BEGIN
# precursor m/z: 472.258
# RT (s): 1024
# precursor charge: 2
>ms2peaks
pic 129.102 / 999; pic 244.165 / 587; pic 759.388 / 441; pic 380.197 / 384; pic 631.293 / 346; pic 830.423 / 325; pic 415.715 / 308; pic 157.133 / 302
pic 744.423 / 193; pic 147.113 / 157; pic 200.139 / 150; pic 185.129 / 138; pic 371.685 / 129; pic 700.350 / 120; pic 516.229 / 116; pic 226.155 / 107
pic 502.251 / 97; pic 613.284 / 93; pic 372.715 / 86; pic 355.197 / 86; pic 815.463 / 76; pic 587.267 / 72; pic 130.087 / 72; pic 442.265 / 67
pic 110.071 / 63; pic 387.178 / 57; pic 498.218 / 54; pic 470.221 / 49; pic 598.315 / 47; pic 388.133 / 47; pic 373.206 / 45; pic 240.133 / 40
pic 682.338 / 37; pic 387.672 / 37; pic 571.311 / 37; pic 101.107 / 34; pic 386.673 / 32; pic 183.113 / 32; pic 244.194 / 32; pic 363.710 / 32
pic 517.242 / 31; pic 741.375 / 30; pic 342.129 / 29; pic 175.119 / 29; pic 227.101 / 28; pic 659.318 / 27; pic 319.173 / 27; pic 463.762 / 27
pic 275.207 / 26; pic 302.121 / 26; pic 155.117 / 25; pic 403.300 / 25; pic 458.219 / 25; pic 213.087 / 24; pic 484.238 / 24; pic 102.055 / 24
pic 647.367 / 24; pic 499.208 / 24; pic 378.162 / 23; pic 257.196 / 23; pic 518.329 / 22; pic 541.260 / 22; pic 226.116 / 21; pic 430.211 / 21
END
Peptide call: LAKEEEPK (very high)
Mods: none | Intensity explained: 79% | Backbone bonds with an ion: 7 of 7 | Organism: Mus musculus | Observed mass: 942.501 Da
Labelled peaks: 101.107 imm K | 102.055 imm E | 129.102 y1-H2O | 130.087 y1-NH3 | 147.113 y1 | 157.133 a2 | 185.129 b2 | 200.139 AK internal | 226.155 y2-H2O | 227.101 EP internal | 244.165 y2 | 355.197 y3-H2O | 371.685 y6-NH3++ | 373.206 y3 | 380.197 y6++ | 388.133 EEE internal | 415.715 y7++ | 442.265 b4 | 484.238 y4-H2O | 502.251 y4 | 516.229 KEEE internal | 571.311 b5 | 613.284 y5-H2O | 631.293 y5 | 682.338 b6-H2O | 700.350 b6 | 741.375 y6-H2O | 759.388 y6 | 830.423 y7

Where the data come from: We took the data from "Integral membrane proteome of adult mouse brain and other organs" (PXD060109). Sample species: Mus musculus. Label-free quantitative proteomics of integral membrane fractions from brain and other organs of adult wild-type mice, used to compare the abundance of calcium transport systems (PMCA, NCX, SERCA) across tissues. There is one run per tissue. Sample conditions: genotype: wild type; material: heart; extract: integral membrane fraction (carbonate-extracted); time: adult. For digestion, trypsin was used.